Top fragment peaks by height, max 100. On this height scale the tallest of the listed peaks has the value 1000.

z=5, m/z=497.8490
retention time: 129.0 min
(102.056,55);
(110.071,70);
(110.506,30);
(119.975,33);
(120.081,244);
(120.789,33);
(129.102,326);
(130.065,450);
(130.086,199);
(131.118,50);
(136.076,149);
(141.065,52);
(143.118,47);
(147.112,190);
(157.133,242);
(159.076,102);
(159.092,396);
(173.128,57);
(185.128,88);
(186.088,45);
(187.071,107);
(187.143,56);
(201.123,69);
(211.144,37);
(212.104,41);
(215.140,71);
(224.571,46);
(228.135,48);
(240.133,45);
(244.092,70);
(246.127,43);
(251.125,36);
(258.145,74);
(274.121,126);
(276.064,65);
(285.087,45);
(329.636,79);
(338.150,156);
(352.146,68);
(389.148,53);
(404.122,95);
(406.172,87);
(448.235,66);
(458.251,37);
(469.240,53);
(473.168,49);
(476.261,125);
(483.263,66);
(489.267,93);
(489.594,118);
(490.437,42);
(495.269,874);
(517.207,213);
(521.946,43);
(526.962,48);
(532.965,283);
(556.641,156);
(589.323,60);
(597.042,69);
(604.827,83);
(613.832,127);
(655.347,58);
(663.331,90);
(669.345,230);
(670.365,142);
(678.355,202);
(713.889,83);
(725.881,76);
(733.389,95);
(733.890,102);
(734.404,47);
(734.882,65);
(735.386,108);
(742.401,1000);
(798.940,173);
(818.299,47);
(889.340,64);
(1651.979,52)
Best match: IC[Carbamidomethyl]DQWDALGSLTHSRREALEK
Probability correct: 99%
Modifications: carbamidomethylation on C2 | Elemental formula: C105H169N33O35S | Monoisotopic mass: 2484.2180 Da | Precursor error: -3.8 ppm | Bonds covered: 10 of 20 | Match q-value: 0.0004 | Organism: Homo sapiens | Neutral mass: 2484.209 Da
Peak assignments:
Imm-E	102.056
Imm-H	110.071
y1-H2O	129.102
y1-NH3	130.086
y1	147.112
AL-CO internal	157.133
DA-CO internal	159.076
Imm-W	159.092
SL-CO internal	173.128
AL internal	185.128
DA internal	187.071
LT-CO internal	187.143
SL internal	201.123
LT internal	215.140
DQ internal	244.092
a2	246.127
y2-H2O	258.145
b2	274.121
C[Carbamidomethyl]D internal	276.064
b3	389.148
C[Carbamidomethyl]DQ internal	404.122
y12+++	476.261
y13+++	495.269
b4	517.207
y14+++	532.965
y15+++	556.641
y5	589.323
y10-H2O++	604.827
y10++	613.832
y12++	713.889
y13-H2O++	733.389
y13-NH3++	733.890
y13++	742.401
y14++	798.940
b7	889.340

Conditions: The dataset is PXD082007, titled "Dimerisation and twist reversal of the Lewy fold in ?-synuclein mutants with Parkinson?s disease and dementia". The material is from Homo sapiens. Protease used: trypsin. Fragmentation: HCD.